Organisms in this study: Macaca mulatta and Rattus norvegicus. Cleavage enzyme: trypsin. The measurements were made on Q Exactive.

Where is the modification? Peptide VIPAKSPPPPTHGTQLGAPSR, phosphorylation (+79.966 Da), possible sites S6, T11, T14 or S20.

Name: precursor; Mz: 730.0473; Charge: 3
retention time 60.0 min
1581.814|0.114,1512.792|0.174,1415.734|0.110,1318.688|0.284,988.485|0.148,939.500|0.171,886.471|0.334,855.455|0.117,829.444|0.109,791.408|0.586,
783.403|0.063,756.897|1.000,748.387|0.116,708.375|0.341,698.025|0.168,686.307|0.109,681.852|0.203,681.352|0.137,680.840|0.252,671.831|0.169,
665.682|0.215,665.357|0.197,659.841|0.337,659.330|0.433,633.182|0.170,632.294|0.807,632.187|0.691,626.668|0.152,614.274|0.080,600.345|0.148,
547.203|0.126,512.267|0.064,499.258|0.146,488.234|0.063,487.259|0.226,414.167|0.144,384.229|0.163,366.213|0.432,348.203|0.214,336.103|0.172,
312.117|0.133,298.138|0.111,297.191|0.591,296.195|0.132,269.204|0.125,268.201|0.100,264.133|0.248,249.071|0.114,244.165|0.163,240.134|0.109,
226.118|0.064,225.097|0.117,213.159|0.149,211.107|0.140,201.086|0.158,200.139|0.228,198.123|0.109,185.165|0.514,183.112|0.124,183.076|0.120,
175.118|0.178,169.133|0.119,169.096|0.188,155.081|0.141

Ion evidence (y13++ at 659.841, y14++ at 708.375 and y15++ at 756.897) fits S6, not T11. The observation of y13++ at 659.841, y14++ at 708.375 and y15++ at 756.897 is consistent with S6 and inconsistent with T14. The evidence from y13++ at 659.841, y14++ at 708.375 and y15++ at 756.897 fits S6 and not S20. Site = S6; peptide = VIPAKS(ph)PPPPTHGTQLGAPSR.

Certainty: almost certain, 99%
Peak annotations: 175.118: y1; 185.165: a2; 213.159: b2; 226.118: internal GAP; 297.191: internal PAK; 487.259: y5; 512.267: y10++; 600.345: y6; 659.330: y19+++; 659.841: y13++; 671.831: b13-NH3++; 708.375: y14++; 748.387: y15-NH3++; 756.897: y15++; 791.408: y16-H3PO4++; 829.444: y8; 855.455: y17-H3PO4++; 886.471: y9; 939.500: y19-H3PO4++; 988.485: y19++; 1318.688: y13; 1415.734: y14; 1512.792: y15; 1581.814: y16-H3PO4